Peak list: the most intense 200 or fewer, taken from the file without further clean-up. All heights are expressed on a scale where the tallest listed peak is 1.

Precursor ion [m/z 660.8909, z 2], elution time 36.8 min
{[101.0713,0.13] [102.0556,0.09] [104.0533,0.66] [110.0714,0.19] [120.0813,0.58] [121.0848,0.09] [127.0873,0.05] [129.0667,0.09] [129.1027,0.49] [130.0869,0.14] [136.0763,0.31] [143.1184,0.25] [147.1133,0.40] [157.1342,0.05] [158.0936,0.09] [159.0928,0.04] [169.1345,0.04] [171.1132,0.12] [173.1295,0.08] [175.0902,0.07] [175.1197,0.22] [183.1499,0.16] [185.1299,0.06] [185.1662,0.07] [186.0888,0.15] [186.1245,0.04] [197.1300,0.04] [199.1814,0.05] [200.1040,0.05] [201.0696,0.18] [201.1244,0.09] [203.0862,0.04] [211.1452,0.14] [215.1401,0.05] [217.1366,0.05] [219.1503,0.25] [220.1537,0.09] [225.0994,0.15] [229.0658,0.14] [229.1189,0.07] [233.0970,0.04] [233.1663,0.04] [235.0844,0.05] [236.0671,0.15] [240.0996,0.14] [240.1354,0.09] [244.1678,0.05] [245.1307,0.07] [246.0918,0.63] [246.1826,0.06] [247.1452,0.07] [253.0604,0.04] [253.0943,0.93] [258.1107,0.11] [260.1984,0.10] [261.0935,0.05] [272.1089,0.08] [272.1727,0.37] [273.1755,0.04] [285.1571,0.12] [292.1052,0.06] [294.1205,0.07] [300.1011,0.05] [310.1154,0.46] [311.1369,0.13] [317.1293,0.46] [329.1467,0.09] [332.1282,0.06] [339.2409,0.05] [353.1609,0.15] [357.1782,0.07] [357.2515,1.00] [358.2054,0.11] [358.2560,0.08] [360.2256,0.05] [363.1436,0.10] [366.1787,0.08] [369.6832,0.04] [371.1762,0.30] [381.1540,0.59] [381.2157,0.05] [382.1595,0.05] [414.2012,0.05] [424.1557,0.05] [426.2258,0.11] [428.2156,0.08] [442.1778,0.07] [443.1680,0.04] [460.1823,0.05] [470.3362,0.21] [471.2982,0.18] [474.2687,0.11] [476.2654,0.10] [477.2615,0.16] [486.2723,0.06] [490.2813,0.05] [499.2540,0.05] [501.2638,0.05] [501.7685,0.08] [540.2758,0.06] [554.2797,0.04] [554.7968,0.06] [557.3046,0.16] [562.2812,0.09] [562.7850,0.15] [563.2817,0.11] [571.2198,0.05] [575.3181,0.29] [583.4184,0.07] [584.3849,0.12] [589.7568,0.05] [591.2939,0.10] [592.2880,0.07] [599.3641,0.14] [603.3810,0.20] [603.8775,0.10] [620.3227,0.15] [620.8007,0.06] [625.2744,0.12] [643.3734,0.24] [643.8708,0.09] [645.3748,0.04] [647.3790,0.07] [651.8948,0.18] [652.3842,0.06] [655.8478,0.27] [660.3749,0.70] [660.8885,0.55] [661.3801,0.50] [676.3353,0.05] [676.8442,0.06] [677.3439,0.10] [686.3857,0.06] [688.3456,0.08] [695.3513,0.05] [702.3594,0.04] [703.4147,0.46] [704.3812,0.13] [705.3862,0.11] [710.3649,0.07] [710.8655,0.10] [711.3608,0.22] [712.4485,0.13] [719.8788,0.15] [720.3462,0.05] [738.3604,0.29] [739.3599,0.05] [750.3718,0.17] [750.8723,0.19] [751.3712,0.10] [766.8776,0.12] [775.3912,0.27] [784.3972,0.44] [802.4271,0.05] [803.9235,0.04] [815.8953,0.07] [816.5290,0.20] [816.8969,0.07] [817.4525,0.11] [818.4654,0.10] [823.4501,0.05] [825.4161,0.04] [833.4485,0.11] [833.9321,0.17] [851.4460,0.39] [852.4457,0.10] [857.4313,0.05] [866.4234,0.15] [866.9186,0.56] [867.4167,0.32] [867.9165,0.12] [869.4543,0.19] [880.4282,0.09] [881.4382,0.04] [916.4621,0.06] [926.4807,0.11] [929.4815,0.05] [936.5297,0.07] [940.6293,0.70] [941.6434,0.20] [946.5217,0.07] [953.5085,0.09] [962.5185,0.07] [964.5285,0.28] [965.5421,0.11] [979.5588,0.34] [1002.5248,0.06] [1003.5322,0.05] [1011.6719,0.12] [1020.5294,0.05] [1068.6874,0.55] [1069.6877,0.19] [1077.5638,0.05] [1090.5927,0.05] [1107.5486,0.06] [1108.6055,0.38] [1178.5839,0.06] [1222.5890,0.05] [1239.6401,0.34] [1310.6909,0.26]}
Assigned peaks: y_1 +K = 147.1133 | y_2 +L = 260.1984 | y_3 +P = 357.2515 | y_4 +L = 470.3362 | y_5 +L = 583.4184 | y_8 +PFI = 940.6293 | y_9 +A = 1011.6719 | y_10 +G = 1068.6874 | y_11++ +H = 603.3810 | b_2 +DH = 253.0943 | b_3 +G = 310.1154 | b_4 +A = 381.1540 | b_6 +PF = 625.2744 | b_7 +I = 738.3604 | b_7++ = 369.6832 | b_8 +L = 851.4460 | b_8++ = 426.2258 | b_9 +L = 964.5285 | y_1-H2O = 129.1027 | y_1-NH3 = 130.0869 | y_3-H2O = 339.2409 | b_2-H2O = 235.0844 | b_3-H2O = 292.1052 | b_4-H2O = 363.1436 | b_7-H2O = 720.3462 | b_9-H2O = 946.5217 | a_2 = 225.0994 | a_4 = 353.1609 | a_7 = 710.3649 | a_8 = 823.4501 | a_9 = 936.5297 | precursor++ = 660.8885 | PFIL internal = 471.2982 | PFILL internal = 584.3849 | imm. H = 110.0714 | imm. F = 120.0813 | imm. F iso1 = 121.0848 | y_3 iso1 = 358.2560 | b_4 iso1 = 382.1595 | y_11++ iso1 = 603.8775 | b_7 iso1 = 739.3599 | b_8 iso1 = 852.4457 | y_10 iso1 = 1069.6877
Candidates:
1. DHGAPFILLPLK [very high, 99%]
Calculated monoisotopic mass: 1319.7602 Da; Precursor mass error: +5.4 ppm; Bonds covered: 10 of 11; Protein: Methionine synthase (DVU_1585, Q72BP9)
Another precursor seems to contribute: MNAVEQAMEYIKTNNVK (3+, m/z 661.67): b_2 = 246.0918 | y_2 = 246.1826 | b_3 = 317.1293 | y_3 = 360.2256 | y_4 = 474.2687 | y_5 = 575.3181 | y_6 = 703.4147 | y_8 = 979.5588 | y_9 = 1108.6055 | y_10 = 1239.6401 | y_11 = 1310.6909

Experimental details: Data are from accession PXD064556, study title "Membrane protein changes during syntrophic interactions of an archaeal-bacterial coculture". The study's record names Nitratidesulfovibrio vulgaris str. Hildenborough and Methanococcus maripaludis S2. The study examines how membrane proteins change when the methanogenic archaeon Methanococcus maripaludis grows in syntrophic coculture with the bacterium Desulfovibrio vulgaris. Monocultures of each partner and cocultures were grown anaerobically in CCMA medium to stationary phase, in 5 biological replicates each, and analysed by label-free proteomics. The sample: material: whole cells; medium: CCMA medium, anaerobic, 37 °C; time: stationary phase. Digestion was done with trypsin. The peptide ions were fragmented by HCD; the mass spectrometer was Orbitrap Exploris 480.